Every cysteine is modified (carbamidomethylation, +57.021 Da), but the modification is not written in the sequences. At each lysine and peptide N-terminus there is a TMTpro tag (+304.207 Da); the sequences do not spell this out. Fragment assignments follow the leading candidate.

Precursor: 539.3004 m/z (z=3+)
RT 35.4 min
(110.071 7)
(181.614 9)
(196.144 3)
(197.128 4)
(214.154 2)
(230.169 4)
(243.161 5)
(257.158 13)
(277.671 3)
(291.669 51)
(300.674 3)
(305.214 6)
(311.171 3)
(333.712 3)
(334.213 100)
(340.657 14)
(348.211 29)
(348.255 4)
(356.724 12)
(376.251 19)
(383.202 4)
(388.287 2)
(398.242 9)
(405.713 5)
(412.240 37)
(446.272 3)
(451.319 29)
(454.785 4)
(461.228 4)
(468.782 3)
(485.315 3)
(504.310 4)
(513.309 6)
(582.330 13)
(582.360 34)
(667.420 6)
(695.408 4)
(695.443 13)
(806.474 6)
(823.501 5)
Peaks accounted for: [(451.32, "y1 +K"), (582.36, "y2 +M"), (695.44, "y3 +I"), (823.50, "y4 +Q"), (376.25, "b1 +A"), (513.31, "b2 +H"), (257.16, "b2^2+"), (340.66, "b3^2+ +S(ph)"), (461.23, "b5^2+ +IQ"), (806.47, "y4-NH3"), (582.33, "b3-H3PO4"), (291.67, "b3-H3PO4^2+"), (695.41, "b4-H3PO4"), (348.21, "b4-H3PO4^2+"), (412.24, "b5-H3PO4^2+"), (468.78, "b6-H3PO4^2+"), (348.26, "a1"), (485.32, "a2"), (110.07, "immonium H"), (305.21, "tag ion")]
Potential peptides:
1) AHS(ph)IQIMK: 99%
Modified residues: phosphorylation on S3
Elemental formula: C56[13C]14H121N14[15N]4O20PS
Theoretical neutral mass: 1614.8814 Da
Error: -1.3 ppm
Explained intensity: 62%
Backbone bonds with an ion: 7 of 7
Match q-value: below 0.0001
Protein: Large ribosomal subunit protein eL20 (RPL18A, Q02543)
Protein positions: 121-128
Order not shown by the fragments: none

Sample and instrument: The sample is from Homo sapiens. Sample details: strain: RPE1; material: cells; tmt mix: wild type and Cdh1 mutant, barasertib and untreated. Proteins were proteolysed with trypsin. Fragmentation by HCD; spectra measured on Orbitrap Eclipse.